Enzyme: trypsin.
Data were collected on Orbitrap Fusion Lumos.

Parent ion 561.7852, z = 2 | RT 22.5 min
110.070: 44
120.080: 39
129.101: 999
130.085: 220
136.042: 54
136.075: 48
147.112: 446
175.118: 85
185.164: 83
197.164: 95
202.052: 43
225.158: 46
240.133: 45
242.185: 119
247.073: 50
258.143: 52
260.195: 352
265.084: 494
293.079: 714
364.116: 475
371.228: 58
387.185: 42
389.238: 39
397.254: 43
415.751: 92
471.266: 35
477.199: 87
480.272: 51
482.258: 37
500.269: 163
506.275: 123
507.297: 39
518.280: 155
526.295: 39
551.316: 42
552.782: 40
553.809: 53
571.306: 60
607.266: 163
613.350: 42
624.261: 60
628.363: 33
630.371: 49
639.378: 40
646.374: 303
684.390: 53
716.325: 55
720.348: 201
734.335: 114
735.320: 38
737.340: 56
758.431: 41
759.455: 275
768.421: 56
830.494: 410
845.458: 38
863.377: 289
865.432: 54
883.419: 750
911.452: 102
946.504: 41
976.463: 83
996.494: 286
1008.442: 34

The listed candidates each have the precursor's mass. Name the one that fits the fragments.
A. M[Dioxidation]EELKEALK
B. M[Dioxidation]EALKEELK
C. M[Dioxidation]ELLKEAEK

Answer: B
Totals of matched b and y ions: 8 for A, 15 for B and 6 for C.

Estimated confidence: 90%
Interpreted peaks: y1 at 147.112, y2 at 260.195, y3 at 389.238, y4 at 518.280, y5 at 646.374, y6 at 759.455, y7 at 830.494, y7 2+ at 415.751, y8 2+ at 480.272, b2 at 293.079, b3 at 364.116, b4 at 477.199, b6 at 734.335, b7 at 863.377, b8 at 976.463, y1-H2O at 129.101, y1-NH3 at 130.085, y2-H2O at 242.185, y3-H2O at 371.228, y4-H2O at 500.269, y5-H2O at 628.363, y8-H2O 2+ at 471.266, b6-H2O at 716.325, a1 at 136.042, a2 at 265.084, precursor-H2O 2+ at 552.782, int KE-H2O at 240.133, int KE at 258.143, int KEE at 387.185